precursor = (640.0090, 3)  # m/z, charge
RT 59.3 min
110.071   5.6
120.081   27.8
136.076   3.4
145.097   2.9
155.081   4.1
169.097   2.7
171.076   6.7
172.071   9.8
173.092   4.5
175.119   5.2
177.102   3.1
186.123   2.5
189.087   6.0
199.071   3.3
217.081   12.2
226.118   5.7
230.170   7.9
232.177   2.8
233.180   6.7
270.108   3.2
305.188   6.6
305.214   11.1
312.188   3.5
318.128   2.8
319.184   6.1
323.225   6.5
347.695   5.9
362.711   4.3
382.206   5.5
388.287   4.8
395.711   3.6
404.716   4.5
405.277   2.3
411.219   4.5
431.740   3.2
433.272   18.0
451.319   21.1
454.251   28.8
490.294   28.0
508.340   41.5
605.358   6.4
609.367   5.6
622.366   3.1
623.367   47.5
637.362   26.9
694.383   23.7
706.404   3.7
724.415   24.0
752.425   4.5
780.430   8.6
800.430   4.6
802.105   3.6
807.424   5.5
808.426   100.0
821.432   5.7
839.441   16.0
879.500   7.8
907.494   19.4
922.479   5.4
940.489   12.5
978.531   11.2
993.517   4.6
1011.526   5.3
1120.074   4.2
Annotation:
| m/z | ion |
|---|---|
| 451.319 | y1+ +K[TMTpro] |
| 508.340 | y2+ +G |
| 623.367 | y3+ +D |
| 312.188 | y3++ |
| 724.415 | y4+ +T |
| 362.711 | y4++ |
| 839.441 | y5+ +N[Deamidated] |
| 940.489 | y6+ +T |
| 1011.526 | y7+ +A |
| 433.272 | b1+ +[TMTpro]-Q |
| 490.294 | b2+ +G |
| 637.362 | b3+ +F |
| 694.383 | b4+ +G |
| 808.426 | b5+ +N |
| 907.494 | b6+ +V |
| 978.531 | b7+ +A |
| 605.358 | y3-H2O+ |
| 706.404 | y4-H2O+ |
| 821.432 | y5-H2O+ |
| 411.219 | y5-H2O++ |
| 922.479 | y6-H2O+ |
| 993.517 | y7-H2O+ |
| 405.277 | a1+ |
| 609.367 | a3+ |
| 780.430 | a5+ |
| 879.500 | a6+ |
| 145.097 | int AT-CO |
| 155.081 | int AT-H2O |
| 172.071 | int GN |
| 173.092 | int AT |
| 189.087 | int TN[Deamidated]-CO |
| 199.071 | int TN[Deamidated]-H2O |
| 217.081 | int TN[Deamidated] |
| 318.128 | int TN[Deamidated]T |
| 120.081 | immonium F |
| 305.214 | cleaved tag |
Candidate sequences:
1. [TMTpro]-QGFGNVATN[Deamidated]TDGK[TMTpro]: 99%
Mods: a TMTpro tag on the N-terminus, deamidation on N9 and a TMTpro tag on K13; Chemical formula: C70[13C]14H134N18[15N]4O28; Error: -1.9 ppm; Intensity explained: 78%; Backbone bonds with an ion: 12 of 12; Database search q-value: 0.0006; Protein match: Fibrinogen beta chain (FGB, P02675); Location: 301-313; Organism: Homo sapiens; Neutral mass: 1917.005 Da

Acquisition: Organism(s): Homo sapiens. The sample was digested using trypsin. Spectra from Orbitrap Exploris 480, fragmentation method HCD.